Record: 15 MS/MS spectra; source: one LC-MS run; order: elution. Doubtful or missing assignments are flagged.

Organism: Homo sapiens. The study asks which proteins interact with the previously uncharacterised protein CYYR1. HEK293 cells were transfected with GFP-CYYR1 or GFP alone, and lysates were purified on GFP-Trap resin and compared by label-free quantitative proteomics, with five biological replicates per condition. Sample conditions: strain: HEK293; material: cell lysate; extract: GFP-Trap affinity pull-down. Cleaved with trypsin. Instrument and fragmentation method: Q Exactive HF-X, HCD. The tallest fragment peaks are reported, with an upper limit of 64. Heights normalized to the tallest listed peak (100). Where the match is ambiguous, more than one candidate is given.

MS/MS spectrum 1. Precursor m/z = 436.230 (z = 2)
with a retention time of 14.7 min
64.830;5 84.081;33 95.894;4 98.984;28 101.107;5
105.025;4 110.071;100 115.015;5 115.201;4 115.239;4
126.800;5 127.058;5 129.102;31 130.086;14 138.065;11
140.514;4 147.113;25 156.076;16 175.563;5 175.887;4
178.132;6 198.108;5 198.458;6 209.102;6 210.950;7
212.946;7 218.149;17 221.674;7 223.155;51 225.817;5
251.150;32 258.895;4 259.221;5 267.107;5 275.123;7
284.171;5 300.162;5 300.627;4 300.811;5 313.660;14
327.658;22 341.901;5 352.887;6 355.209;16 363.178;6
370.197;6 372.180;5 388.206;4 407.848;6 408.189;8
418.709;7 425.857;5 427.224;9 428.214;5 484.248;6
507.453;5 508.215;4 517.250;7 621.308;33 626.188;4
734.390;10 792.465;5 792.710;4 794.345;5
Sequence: HIHEHAK
How sure: 99%
Molecular formula: C38H58N14O10; Matched intensity: 62%; Bond coverage: 6 of 6; Protein: Ubiquitin carboxyl-terminal hydrolase 22 (USP22, Q9UPT9); Residues: 89-95; Precursor neutral mass: 870.445 Da; Residues whose order the peaks leave open: none
Ions assigned:
84.081,imm K-NH3
101.107,imm K
110.071,imm H
129.102,y1-H2O
130.086,y1-NH3
147.113,y1
209.102,int. HA
218.149,y2
223.155,a2
251.150,b2
267.107,int. HE
327.658,b5++
355.209,y3
363.178,b6++
370.197,b3-H2O
388.206,b3
427.224,precursor-H2O++
484.248,y4
517.250,b4
621.308,y5
734.390,y6

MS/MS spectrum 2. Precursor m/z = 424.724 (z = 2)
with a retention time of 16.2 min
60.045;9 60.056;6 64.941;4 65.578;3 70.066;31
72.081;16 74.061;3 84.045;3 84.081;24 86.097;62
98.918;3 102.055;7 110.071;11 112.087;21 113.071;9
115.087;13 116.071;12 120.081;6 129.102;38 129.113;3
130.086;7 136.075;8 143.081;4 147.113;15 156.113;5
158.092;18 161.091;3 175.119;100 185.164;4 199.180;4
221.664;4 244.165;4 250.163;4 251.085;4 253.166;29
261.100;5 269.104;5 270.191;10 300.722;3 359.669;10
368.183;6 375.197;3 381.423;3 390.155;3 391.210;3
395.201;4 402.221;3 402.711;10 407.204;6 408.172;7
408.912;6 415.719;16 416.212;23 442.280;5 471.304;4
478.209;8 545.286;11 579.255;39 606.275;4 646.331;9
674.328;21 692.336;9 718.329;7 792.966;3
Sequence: LRTACER
How sure: 99%
Molecular formula: C33H61N13O11S; Matched intensity: 55%; Bond coverage: 6 of 6; Precursor neutral mass: 847.433 Da; Residues whose order the peaks leave open: none
Ions assigned:
74.061,imm T
84.045,imm E-H2O
86.097,imm L/I
102.055,imm E
112.087,imm R-NH3
129.113,imm R
158.092,y1-NH3
175.119,y1
253.166,b2-NH3
270.191,b2
359.669,y6-NH3++
368.183,y6++
415.719,precursor-H2O++
416.212,precursor-NH3++
442.280,b4
478.209,y4
545.286,b5
579.255,y5
646.331,a6
674.328,b6
718.329,y6-NH3

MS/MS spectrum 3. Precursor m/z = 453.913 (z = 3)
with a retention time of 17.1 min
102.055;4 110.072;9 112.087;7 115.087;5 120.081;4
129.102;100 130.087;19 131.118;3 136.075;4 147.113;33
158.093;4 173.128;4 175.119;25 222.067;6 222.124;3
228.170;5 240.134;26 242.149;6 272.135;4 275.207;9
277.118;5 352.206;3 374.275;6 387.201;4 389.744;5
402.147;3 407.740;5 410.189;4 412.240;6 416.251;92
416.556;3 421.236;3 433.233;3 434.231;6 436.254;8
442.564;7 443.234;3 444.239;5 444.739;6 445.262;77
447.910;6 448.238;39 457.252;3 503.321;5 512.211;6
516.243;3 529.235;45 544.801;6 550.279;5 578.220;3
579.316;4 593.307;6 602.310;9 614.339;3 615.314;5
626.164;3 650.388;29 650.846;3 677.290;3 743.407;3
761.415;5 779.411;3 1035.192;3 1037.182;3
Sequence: RDAADKPRGFAR
How sure: 90%
Molecular formula: C57H94N22O17; Matched intensity: 36%; Bond coverage: 5 of 11; Protein: Chromobox protein homolog 3 (CBX3, Q13185); Residues: 108-119; Precursor neutral mass: 1358.717 Da; Residues whose order the peaks leave open: A3-D5, P7-A11
Ions assigned:
112.087,imm R-NH3
120.081,imm F
158.093,y1-NH3
175.119,y1
272.135,b2
352.206,y6++
407.740,y7-NH3++
416.251,y7++
447.910,precursor-H2O+++
448.238,precursor-NH3+++
512.211,b5-NH3
529.235,b5
544.801,y10++
593.307,b11++
602.310,y11++

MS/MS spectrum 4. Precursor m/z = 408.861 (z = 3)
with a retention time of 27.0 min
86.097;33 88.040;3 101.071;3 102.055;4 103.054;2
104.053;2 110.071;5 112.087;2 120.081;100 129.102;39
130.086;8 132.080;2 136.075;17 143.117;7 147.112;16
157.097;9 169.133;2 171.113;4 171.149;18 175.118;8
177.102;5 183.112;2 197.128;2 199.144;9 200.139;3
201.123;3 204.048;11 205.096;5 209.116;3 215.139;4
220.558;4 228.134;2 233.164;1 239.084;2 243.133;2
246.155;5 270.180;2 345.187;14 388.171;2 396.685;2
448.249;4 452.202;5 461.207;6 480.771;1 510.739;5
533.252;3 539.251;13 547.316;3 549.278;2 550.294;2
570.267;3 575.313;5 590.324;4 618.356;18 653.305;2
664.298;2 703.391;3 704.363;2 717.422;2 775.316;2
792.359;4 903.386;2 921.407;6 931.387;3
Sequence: FGVEQDRMDK
How sure: 99%
Molecular formula: C51H81N15O18S; Matched intensity: 50%; Bond coverage: 7 of 9; Protein: Src substrate cortactin (CTTN, Q14247); Residues: 88-97; Precursor neutral mass: 1223.561 Da; Residues whose order the peaks leave open: R7-D9
Ions assigned:
88.040,imm D
101.071,imm Q
102.055,imm E
104.053,imm M
112.087,imm R-NH3
120.081,imm F
129.102,y1-H2O
130.086,y1-NH3
147.112,y1
177.102,a2
205.096,b2
388.171,y6-NH3++
396.685,y6++
452.202,y7-H2O++
461.207,y7++
510.739,y8++
539.251,y9++
549.278,y4
664.298,y5
792.359,y6
903.386,y7-H2O
921.407,y7

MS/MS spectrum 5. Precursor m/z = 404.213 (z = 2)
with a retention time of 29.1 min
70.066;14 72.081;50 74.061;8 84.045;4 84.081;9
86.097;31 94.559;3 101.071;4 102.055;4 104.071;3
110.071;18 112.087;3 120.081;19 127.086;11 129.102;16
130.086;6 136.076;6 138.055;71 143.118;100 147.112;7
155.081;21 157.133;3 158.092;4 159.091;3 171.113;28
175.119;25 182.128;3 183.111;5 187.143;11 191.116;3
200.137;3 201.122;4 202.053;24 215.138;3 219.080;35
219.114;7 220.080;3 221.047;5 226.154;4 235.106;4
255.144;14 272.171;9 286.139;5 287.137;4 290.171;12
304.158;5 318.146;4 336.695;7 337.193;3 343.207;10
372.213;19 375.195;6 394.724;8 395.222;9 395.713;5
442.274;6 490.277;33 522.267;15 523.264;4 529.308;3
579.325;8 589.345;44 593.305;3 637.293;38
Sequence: AM(+15.99)VFAPR
How sure: 99%
Molecular formula: C36H58N10O9S; Matched intensity: 35%; Bond coverage: 5 of 6; Protein: Calmodulin-lysine N-methyltransferase (CAMKMT, Q7Z624); Residues: 257-263; Precursor neutral mass: 806.411 Da; Residues whose order the peaks leave open: A1-M2
Ions assigned:
70.066,imm P
72.081,imm V
112.087,imm R-NH3
120.081,imm F
155.081,b2-CH4SO
158.092,y1-NH3
175.119,y1
219.080,b2
255.144,y2-NH3
272.171,y2
318.146,b3
343.207,y3
372.213,precursor-CH4SO++
490.277,y4
589.345,y5

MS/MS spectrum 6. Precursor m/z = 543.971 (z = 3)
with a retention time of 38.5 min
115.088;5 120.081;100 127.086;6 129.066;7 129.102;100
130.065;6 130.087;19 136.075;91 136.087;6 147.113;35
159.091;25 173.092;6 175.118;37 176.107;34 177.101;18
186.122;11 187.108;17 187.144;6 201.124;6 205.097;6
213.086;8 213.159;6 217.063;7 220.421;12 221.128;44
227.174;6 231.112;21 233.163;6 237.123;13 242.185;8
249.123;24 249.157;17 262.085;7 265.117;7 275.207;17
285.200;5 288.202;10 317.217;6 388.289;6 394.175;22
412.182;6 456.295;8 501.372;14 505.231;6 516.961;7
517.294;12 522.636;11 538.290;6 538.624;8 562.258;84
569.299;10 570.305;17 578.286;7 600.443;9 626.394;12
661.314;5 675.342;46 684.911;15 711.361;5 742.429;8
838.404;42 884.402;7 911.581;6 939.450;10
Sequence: M(+15.99)NSDRVPDVVLIKK
How sure: 90%
Molecular formula: C70H124N20O22S; Matched intensity: 23%; Bond coverage: 7 of 13; Protein: 60S ribosomal export protein NMD3 (NMD3, Q96D46); Residues: 393-406; Precursor neutral mass: 1628.891 Da; Residues whose order the peaks leave open: M1-N2, S3-V6, P7-V9
Ions assigned:
129.102,y1-H2O
130.087,y1-NH3
147.113,y1
262.085,b2
275.207,y2
388.289,y3
456.295,y8++
501.372,y4
522.636,precursor-CH4SO+++
538.290,precursor-NH3+++
538.624,precursor-NH3+++ M+1
600.443,y5
684.911,y12++
911.581,y8

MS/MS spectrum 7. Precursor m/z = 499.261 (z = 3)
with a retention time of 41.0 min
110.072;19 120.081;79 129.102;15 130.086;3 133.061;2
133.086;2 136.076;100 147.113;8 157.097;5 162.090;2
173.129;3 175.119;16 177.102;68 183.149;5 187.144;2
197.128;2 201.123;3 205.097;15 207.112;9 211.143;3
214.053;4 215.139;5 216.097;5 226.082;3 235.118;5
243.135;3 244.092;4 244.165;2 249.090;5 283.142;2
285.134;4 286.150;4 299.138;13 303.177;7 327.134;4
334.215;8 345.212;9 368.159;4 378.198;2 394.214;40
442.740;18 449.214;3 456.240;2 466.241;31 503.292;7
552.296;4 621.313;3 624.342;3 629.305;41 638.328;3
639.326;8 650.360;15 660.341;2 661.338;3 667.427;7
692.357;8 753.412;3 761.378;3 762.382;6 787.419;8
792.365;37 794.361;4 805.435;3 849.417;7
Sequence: TM(+15.99)LESLIADKSGSK
How sure: 90%
Molecular formula: C62H110N16O24S; Matched intensity: 15%; Bond coverage: 7 of 13; Precursor neutral mass: 1494.761 Da; Residues whose order the peaks leave open: T1-M2, L3-E4, S5-L6, D9-K10, S11-S13
Ions assigned:
129.102,y1-H2O
130.086,y1-NH3
147.113,y1
249.090,b2
378.198,y4
394.214,y8-H2O++
503.292,y10++
621.313,y6
624.342,y12++
692.357,y7
787.419,y8-H2O
805.435,y8
Looks chimeric with: GFYYYQR (2+), giving y1 175.119, b2 205.097, y2 303.177, b3 368.159, y3 466.241, y4 629.305, y5 792.365

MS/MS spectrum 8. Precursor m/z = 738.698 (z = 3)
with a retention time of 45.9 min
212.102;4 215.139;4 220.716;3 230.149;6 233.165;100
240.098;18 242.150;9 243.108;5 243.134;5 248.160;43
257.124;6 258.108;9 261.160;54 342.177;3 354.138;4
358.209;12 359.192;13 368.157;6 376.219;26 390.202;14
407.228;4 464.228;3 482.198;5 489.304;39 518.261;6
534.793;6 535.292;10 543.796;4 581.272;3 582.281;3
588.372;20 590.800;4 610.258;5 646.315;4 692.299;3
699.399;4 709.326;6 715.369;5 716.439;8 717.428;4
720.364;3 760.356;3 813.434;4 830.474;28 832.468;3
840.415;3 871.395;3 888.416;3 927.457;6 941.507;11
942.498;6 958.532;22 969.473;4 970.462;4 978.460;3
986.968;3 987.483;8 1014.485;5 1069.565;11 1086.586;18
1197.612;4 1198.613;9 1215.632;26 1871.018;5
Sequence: IQQDSGCKVQISPDSGGLPER
How sure: 60%
Close rivals: something unlisted (40%)
Precursor neutral mass: 2213.072 Da
Ions assigned:
242.150,b2
464.228,y9++
715.369,y7
927.457,y9
978.460,y19-NH3++
986.968,y19++
1014.485,y10
Looks chimeric with: FLEQQNQVLQTK (2+), giving y2 248.160, b2 261.160, y3 376.219, b3 390.202, y4 489.304, b4 518.261, y5 588.372, b5 646.315, b6 760.356, y7 830.474, b7 888.416, y8 958.532, b8 987.483, y9 1086.586, y10 1215.632

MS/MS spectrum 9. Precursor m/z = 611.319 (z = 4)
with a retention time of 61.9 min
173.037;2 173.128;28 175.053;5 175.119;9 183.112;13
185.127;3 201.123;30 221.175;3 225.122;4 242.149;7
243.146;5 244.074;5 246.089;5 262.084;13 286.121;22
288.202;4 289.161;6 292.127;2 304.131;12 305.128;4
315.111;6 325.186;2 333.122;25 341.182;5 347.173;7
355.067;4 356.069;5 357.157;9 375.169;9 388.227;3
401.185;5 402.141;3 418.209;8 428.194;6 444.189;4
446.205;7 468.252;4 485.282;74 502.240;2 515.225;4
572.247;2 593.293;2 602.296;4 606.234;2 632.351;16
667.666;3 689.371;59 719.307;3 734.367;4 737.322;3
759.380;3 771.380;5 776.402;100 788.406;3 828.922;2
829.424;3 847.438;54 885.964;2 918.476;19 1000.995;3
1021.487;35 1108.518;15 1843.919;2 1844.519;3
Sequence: LQSLTENLTKEHLM(+15.99)LEEELR
How sure: 90%
Molecular formula: C104H176N28O37S; Matched intensity: 7%; Bond coverage: 8 of 19; Protein: Desmoplakin (DSP, P15924); Residues: 1706-1725; Precursor neutral mass: 2441.247 Da; Residues whose order the peaks leave open: L1-Q2, S3-L4, T5-E6, L8-E11, H12-M14, L15-E18
Ions assigned:
175.119,y1
225.122,b2-NH3
242.149,b2
288.202,y2
593.293,y9++
667.666,y16+++
734.367,y18+++
771.380,y6-NH3
788.406,y6
828.922,y13++
829.424,y13++ M+1
885.964,y14++
1000.995,y16++

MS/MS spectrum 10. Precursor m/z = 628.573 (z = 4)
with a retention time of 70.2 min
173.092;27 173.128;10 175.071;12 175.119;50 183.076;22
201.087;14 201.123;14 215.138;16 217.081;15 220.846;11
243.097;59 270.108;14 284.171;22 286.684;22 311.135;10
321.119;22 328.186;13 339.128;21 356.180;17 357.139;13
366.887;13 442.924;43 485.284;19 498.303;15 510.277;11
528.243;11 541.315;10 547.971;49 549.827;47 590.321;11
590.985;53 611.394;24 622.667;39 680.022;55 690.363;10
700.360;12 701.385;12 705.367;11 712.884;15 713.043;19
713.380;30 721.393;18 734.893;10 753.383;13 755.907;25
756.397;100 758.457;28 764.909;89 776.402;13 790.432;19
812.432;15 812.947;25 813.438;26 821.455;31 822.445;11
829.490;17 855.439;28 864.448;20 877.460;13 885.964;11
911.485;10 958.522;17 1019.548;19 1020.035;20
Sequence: EASSVSEELHKEVQEAFLTLHK
How sure: 99%
Molecular formula: C110H175N29O38; Matched intensity: 24%; Bond coverage: 11 of 21; Protein: Alpha-ketoglutarate-dependent dioxygenase FTO (FTO, Q9C0B1); Residues: 53-74; Precursor neutral mass: 2510.263 Da; Residues whose order the peaks leave open: E1-A2, S6-E7, E8-L9, H10-Q14, T19-L20, H21-K22
Ions assigned:
173.092,a2
183.076,b2-H2O
201.087,b2
270.108,b3-H2O
284.171,y2
357.139,b4-H2O
498.303,y4
611.394,y5
680.022,y17+++
713.043,y18+++
713.380,y12-NH3++
758.457,y6
790.432,y13++
829.490,y7
911.485,y15++
958.522,y8
1019.548,y17++

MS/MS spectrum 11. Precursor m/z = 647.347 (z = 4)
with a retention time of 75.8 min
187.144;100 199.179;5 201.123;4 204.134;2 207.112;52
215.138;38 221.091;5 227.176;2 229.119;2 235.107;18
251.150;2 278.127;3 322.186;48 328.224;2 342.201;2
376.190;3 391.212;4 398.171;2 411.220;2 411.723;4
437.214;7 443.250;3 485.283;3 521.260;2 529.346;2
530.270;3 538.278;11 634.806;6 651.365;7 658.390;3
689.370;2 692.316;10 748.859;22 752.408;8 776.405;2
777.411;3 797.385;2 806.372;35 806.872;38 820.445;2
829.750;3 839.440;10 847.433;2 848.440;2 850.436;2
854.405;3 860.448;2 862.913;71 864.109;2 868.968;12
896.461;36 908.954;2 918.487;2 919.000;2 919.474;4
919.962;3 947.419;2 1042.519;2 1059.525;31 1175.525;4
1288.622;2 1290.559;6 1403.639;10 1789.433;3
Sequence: HIQKEDVPSERYLGYLEQLLR
How sure: 90%
Molecular formula: C116H184N32O35; Matched intensity: 4%; Bond coverage: 6 of 20; Protein: Alpha-S1-casein (CSN1S1, P02662); Residues: 95-115; Precursor neutral mass: 2585.359 Da; Residues whose order the peaks leave open: H1-I2, Q3-D6, S9-L16, Q18-R21
Ions assigned:
251.150,b2
376.190,b6++
529.346,y4
658.390,y5
820.445,y13++
850.436,b7
860.448,y14-NH3++
868.968,y14++
918.487,y15++

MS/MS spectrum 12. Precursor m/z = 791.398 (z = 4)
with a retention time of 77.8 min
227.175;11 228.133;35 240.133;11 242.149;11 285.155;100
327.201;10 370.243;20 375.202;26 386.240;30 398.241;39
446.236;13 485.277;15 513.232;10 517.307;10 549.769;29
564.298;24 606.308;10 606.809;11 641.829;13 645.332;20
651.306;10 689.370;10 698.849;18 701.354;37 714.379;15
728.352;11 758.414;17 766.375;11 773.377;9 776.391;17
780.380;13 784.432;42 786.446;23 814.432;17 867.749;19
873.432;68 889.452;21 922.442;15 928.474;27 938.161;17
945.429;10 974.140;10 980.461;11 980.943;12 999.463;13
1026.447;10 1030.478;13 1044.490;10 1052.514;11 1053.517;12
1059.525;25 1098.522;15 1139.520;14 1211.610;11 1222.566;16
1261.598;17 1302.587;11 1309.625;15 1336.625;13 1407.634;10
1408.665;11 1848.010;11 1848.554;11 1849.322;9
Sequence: AVNLFPAGTNSRWEVIANYMNIHSSSGVK
How sure: 90%
Molecular formula: C140H216N40O42S; Matched intensity: 45%; Bond coverage: 11 of 28; Protein: DnaJ homolog subfamily C member 2 (DNAJC2, Q99543); Residues: 465-493; Precursor neutral mass: 3161.563 Da; Residues whose order the peaks leave open: A1-N3, P6-I16, S24-K29
Ions assigned:
285.155,b3
327.201,int. VNL
370.243,a4
375.202,int. NLF
398.241,b4
564.298,y6
606.308,b12-NH3++
606.809,b12-NH3++ M+1
698.849,b13-H2O++
701.354,y7
814.432,y8
873.432,y24+++
922.442,y25+++
928.474,y9
1052.514,b19++
1059.525,y10
1211.610,b12-NH3
1222.566,y11
1309.625,y24++
1336.625,y12
1407.634,y13

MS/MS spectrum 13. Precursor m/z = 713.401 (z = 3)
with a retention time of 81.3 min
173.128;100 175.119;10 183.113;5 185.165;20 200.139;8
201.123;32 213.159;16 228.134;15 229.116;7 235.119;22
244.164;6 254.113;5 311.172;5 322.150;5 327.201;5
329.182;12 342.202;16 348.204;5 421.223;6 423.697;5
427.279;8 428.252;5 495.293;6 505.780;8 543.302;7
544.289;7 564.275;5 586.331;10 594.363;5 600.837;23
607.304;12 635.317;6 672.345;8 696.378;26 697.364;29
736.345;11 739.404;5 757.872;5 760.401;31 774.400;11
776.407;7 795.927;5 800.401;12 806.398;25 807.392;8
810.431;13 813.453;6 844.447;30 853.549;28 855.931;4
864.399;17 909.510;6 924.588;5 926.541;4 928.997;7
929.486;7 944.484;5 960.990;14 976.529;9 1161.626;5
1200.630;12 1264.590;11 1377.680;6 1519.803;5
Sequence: (+42.01)-ASEKPLAAVTCTAPVNIAVIK
How sure: 90%
Molecular formula: C95H164N24O29S; Matched intensity: 9%; Bond coverage: 6 of 20; Protein: Diphosphomevalonate decarboxylase (MVD, P53602); Residues: 2-22; Precursor neutral mass: 2137.181 Da; Residues whose order the peaks leave open: A1-A7, C11-T12, P14-K21
Ions assigned:
427.279,y8++
505.780,b10++
739.404,b7
810.431,b8
853.549,y8
909.510,b9
924.588,y9
Looks chimeric with: TVQVVPHITDAIQEWVM(+15.99)R (3+), giving y1 175.119, b2 201.123, b3 329.182, y3 421.223, b4 428.252, y4 607.304, y5 736.345, y6 864.399, b11 1161.626, y11 1377.680

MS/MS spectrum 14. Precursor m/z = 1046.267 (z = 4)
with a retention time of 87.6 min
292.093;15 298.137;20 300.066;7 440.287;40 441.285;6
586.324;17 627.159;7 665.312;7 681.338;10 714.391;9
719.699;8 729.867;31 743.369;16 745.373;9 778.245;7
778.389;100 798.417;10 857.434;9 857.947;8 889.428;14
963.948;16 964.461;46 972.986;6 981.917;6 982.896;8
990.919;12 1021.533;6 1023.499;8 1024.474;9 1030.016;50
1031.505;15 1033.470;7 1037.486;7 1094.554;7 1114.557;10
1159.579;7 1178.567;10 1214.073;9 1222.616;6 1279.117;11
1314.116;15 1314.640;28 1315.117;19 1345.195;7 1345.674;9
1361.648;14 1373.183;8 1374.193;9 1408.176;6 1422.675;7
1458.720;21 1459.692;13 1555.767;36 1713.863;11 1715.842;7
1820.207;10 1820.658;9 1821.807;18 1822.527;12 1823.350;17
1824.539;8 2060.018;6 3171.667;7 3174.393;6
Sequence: ISVDEALRHPYITVWYDPAEAEAPPPQIYDAQLEER
How sure: 60%
Close rivals: something unlisted (40%)
Precursor neutral mass: 4181.039 Da
Ions assigned:
298.137,int. PAE
681.338,y11++
729.867,y12++
745.373,y6
778.389,y13++
1021.533,b9
1030.016,b17++
1178.567,b20++
1361.648,y11
1458.720,y12
1555.767,y13

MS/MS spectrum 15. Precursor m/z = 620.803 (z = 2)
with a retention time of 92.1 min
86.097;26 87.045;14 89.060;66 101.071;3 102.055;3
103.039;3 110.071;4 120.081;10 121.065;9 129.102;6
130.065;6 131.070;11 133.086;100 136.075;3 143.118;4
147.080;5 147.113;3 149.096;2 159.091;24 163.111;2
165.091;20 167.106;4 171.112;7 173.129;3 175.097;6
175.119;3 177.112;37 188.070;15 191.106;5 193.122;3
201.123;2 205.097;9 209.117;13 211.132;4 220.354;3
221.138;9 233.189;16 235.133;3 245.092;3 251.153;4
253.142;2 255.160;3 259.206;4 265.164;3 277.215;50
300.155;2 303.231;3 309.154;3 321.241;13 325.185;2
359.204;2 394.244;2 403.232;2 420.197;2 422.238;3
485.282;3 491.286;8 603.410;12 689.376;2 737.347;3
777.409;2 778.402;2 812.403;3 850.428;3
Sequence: VAEEPPNLWW
How sure: 90%
Molecular formula: C60H81N13O16; Matched intensity: 14%; Bond coverage: 6 of 9; Protein: F-box/LRR-repeat protein 18 (FBXL18, Q96ME1); Residues: 709-718; Precursor neutral mass: 1239.591 Da; Residues whose order the peaks leave open: V1-A2, P5-N7
Ions assigned:
86.097,imm L/I
102.055,imm E
143.118,a2
159.091,imm W
171.112,b2
205.097,y1
300.155,b3
737.347,b7
812.403,y6
850.428,b8